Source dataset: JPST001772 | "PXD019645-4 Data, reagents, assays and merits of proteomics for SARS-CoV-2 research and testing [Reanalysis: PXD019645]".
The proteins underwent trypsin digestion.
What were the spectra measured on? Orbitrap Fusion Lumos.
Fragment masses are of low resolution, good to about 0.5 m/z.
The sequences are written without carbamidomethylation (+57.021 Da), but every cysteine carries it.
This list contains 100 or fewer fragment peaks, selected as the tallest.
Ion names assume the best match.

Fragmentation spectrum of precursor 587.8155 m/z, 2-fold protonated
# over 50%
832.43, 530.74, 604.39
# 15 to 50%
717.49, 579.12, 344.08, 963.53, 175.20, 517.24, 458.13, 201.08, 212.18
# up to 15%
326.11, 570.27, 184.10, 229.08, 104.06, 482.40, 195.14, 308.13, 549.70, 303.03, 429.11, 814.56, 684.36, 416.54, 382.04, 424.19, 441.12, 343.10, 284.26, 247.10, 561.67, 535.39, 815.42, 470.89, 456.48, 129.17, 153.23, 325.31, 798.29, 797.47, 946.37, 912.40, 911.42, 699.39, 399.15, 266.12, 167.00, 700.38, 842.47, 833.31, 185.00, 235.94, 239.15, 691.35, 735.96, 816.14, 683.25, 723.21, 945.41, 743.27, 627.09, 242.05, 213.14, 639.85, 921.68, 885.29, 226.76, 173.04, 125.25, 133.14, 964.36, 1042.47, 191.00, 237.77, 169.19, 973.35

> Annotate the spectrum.
Imm-M at 104.06; y1 at 175.20; a2 at 184.10; b2-NH3 at 195.14; b2 at 212.18; y2 or y5(2+) at 303.03; b3-H2O at 325.31; b3-NH3 at 326.11; b3 at 343.10; y3 or y7(2+) at 416.54; b4-NH3 at 441.12; b4 at 458.13; y8(2+) at 482.40; y4 at 517.24; y9(2+) at 530.74; p-H2O(2+) at 579.12; y5 at 604.39; y6-H2O at 699.39; y6 at 717.49; y7-H2O at 814.56; y7 at 832.43; y7 M+1 at 833.31; y8 at 963.53; y8 M+1 at 964.36

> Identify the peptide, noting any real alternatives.
NPMDLSTIKR 0.99

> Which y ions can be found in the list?
y1, y4, y5, y6, y7, y8 and y9.

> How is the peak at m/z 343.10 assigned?
Identity of m/z 343.10: b3 - the first 3 residues (NPM), charge 1+.

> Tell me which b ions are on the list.
b2, b3 and b4.